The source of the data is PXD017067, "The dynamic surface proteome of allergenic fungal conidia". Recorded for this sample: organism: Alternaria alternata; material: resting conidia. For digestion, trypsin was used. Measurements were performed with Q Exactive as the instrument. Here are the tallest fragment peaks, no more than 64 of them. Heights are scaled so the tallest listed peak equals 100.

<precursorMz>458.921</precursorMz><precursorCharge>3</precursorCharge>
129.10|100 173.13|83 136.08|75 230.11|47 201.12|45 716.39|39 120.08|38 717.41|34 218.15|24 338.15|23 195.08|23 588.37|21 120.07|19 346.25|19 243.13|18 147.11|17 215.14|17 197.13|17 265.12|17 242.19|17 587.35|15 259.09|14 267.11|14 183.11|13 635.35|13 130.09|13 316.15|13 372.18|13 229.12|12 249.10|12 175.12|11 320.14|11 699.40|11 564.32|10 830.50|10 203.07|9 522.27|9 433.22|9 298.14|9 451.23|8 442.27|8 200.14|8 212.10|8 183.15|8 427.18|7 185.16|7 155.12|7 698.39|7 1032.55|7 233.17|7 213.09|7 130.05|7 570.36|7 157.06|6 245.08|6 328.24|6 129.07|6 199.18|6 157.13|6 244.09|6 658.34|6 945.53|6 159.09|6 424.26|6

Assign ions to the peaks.
ion	m/z
y(1) +K	147.11
y(2) +A	218.15
y(3) +K	346.25
y(5) +EL	588.37
y(6) +E	717.41
y(7) +L	830.50
y(8) +D	945.53
y(9) +S	1032.55
b(2) +TQ	230.11
b(6)	658.34
y(1)-18	129.10
y(1)-17	130.09
y(2)-18	200.14
y(2)-17	201.12
y(3)-18	328.24
y(5)-18	570.36
y(6)-18	699.40
y(10)-18^2+	564.32
b(2)-18	212.10
b(2)-17	213.09
int(LSD-18)	298.14
int(LSD)	316.15
int(LEE)	372.18
int(ELKA)	442.27

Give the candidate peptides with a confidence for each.
TQLSDLEELKAK (0.99)

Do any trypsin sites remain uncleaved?
The missed-cleavage count is 1, with no cut after K10.